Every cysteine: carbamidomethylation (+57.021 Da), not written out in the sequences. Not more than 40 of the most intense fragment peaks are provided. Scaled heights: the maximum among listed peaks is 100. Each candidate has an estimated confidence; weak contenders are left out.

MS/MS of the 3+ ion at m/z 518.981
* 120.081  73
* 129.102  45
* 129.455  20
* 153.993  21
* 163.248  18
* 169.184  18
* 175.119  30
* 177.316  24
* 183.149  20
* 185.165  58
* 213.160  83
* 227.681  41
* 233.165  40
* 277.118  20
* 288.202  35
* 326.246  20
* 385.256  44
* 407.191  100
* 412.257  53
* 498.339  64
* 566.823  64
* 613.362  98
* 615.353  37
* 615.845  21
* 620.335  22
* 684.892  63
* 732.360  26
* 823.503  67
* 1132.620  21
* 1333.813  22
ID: LVLPPPDPLDLPLR, probability 99%
PTMs: none
Calculated monoisotopic mass: 1553.9181 Da
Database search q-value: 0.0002
Protein match: Superkiller complex protein 2 (SKIC2, Q15477)
Observed mass: 1553.921 Da
Order not shown by the fragments: L1-V2, P5-D7, P8-L9
Fragment annotation:
- y1, 175.12
- a2, 185.17
- b2, 213.16
- y2, 288.20
- b3, 326.25
- y3, 385.26
- int(PPPD), 407.19
- y7 2+, 412.26
- y4, 498.34
- y10 2+, 566.82
- y5, 613.36
- y11 2+, 615.35
- y7, 823.50
- y10, 1132.62

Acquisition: Source organism: Homo sapiens. The sample: material: colon biopsy tissue; clinical group: severe ulcerative colitis; treatment: none (no infliximab history). The digesting enzyme was trypsin. For these measurements the instrument was Orbitrap Exploris 480 and fragmentation was done by HCD.